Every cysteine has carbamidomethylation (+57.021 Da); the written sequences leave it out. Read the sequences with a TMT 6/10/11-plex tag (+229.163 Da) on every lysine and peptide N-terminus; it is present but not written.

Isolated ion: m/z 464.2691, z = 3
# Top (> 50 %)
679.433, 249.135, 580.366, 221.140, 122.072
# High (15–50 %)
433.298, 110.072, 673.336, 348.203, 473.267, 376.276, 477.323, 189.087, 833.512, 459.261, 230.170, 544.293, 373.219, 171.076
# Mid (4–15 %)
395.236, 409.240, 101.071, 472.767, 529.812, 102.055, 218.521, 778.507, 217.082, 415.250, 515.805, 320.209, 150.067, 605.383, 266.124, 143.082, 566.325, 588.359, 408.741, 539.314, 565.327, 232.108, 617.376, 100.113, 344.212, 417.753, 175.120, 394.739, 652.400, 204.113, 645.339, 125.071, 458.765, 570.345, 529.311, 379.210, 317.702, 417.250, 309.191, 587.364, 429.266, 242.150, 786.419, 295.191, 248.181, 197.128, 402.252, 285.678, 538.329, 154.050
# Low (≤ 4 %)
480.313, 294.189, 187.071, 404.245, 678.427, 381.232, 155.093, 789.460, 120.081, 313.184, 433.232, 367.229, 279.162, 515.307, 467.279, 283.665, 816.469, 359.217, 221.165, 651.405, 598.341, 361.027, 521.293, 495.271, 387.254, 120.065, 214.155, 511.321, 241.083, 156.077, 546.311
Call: NAEELQTK, very likely
Modifications: only the fixed ones | Chemical formula: C54[13C]8H105N13[15N]2O20 | Calculated monoisotopic mass: 1389.7869 Da | Error: -1.1 ppm | Explained intensity: 17% | Protein match: Apolipoprotein A-IV (Apoa4, P02651) | Protein positions: 248-255 | Species: Rattus norvegicus | Measured neutral mass: 1389.785 Da
Marked peaks: 101.07 is imm. Q; 102.06 is imm. E; 230.17 is tag ion; 294.19 is y3-H2O++; 344.21 is b1; 376.28 is y1; 387.25 is a2; 415.25 is b2; 477.32 is y2; 544.29 is b3; 588.36 is y3-NH3; 605.38 is y3; 645.34 is a4; 673.34 is b4; 786.42 is b5

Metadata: Biological source: Rattus norvegicus. Conditions of this sample: material: adenohypophysis; multiplexed conditions: negative control and GnRH (gonadorelin) treated. Peptides were produced with trypsin as the protease. MS/MS on Q Exactive HF, fragmentation by HCD.